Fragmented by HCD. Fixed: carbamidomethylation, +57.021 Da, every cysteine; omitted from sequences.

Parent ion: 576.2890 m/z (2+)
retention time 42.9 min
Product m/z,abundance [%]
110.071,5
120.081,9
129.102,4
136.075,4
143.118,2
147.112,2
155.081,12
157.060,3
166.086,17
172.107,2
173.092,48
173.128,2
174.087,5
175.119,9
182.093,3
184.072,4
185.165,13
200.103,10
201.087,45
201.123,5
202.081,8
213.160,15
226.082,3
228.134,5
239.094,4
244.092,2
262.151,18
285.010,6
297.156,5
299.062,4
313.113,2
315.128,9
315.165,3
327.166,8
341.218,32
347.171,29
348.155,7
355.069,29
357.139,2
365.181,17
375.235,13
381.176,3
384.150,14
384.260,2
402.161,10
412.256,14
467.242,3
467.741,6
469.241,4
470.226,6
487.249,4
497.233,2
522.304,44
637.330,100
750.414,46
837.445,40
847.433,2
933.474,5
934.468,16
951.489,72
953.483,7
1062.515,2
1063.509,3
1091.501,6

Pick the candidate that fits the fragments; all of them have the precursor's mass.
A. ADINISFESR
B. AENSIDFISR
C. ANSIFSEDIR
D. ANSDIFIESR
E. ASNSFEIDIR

B, which is AENSIDFISR. b and y ions with a match: 2 for A, 11 for B, 1 for C, 2 for D and 1 for E.

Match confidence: almost certain, 99%
Fragment annotation:
  637.330 y5
  951.489 y8
  173.092 a2
  750.414 y6
  201.087 b2
  522.304 y4
  837.445 y7
  262.151 y2
  934.468 y8-NH3
  384.150 b4-H2O
  375.235 y3
  402.161 b4
  120.081 Imm-F
  175.119 y1
  315.128 b3
  202.081 internal NS
  933.474 y8-H2O
  201.123 internal SI
  297.156 internal NSI-H2O
  174.087 internal NS-CO
  184.072 internal NS-H2O
  1063.509 y9-NH3
  467.242 y8-H2O(2+)
  226.082 internal EN-H2O
  315.165 internal NSI
  173.128 internal SI-CO
  497.233 b5-H2O
  244.092 internal EN
  1062.515 y9-H2O